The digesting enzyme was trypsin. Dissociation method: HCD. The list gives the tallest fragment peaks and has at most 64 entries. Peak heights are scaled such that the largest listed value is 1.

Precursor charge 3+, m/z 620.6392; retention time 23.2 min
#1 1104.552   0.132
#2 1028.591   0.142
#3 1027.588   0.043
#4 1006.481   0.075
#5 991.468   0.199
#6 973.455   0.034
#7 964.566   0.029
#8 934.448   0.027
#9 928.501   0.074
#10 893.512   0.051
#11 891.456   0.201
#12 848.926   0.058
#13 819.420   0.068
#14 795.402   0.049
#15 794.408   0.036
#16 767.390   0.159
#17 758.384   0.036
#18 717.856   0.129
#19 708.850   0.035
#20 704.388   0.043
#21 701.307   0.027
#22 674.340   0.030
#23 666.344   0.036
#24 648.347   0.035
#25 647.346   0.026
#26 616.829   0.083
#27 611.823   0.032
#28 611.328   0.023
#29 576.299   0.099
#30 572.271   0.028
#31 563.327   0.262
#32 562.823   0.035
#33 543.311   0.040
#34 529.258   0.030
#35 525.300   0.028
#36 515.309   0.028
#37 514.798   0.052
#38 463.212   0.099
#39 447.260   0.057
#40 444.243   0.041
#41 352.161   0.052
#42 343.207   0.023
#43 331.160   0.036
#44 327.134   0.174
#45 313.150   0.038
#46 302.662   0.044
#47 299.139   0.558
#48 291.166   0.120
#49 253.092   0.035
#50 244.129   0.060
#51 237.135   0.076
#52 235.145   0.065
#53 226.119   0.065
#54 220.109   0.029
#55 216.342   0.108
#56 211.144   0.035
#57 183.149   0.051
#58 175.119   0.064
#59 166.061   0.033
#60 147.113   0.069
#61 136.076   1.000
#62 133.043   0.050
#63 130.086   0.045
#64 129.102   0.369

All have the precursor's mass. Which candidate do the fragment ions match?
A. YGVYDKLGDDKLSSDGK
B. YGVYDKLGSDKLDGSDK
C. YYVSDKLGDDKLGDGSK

Choose C, YYVSDKLGDDKLGDGSK.

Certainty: 0.99
Peak assignments: y1 at 147.113 | y3 at 291.166 | y5 at 463.212 | y6 at 576.299 | y7 at 704.388 | y8 at 819.420 | y9 at 934.448 | y10 at 991.468 | y11 at 1104.552 | y12++ at 616.829 | y13++ at 674.340 | y14++ at 717.856 | y15++ at 767.390 | y16++ at 848.926 | b2 at 327.134 | y1-H2O at 129.102 | y1-NH3 at 130.086 | y10-H2O at 973.455 | y14-H2O++ at 708.850 | y15-H2O++ at 758.384 | a2 at 299.139 | int(DK) at 244.129 | int(SDK-H2O) at 313.150 | int(SDK) at 331.160 | int(SDKL) at 444.243 | imm Y at 136.076